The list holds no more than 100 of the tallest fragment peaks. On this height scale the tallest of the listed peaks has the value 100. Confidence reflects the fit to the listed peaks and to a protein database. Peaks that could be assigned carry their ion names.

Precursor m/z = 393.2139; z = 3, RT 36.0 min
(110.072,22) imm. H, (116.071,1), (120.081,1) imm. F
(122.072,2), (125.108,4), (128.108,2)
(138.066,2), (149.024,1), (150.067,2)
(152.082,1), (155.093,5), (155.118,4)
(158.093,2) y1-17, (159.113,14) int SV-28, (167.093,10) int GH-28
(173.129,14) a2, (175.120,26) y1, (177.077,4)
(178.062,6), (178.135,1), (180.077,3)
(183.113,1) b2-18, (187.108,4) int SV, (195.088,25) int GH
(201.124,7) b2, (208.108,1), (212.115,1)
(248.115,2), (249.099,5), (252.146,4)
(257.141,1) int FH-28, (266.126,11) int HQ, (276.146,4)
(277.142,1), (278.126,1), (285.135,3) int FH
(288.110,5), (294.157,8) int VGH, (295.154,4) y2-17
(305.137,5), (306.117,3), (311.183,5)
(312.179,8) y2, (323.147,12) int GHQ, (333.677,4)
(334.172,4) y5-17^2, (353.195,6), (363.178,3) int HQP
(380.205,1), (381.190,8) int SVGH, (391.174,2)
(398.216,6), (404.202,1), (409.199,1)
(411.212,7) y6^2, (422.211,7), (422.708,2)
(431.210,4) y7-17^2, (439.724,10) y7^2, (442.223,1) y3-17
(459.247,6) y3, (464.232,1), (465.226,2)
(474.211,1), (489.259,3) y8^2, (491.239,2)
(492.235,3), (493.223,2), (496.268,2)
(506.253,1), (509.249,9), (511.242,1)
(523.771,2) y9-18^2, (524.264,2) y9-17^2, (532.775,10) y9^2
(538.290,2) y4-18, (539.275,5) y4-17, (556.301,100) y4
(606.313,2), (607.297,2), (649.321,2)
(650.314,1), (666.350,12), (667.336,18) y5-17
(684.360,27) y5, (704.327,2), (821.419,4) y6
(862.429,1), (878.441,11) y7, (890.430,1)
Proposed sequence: LSVGHQPFHR
Assignment confidence: 0.99
Chemical formula: C53H80N18O13
Monoisotopic mass: 1176.6152 Da
Intensity explained: 72%
Protein's organism: Homo sapiens
Measured neutral mass: 1176.620 Da
Stretches of unproven order: none

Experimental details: Source species: Homo sapiens. The spectra were recorded with HCD fragmentation.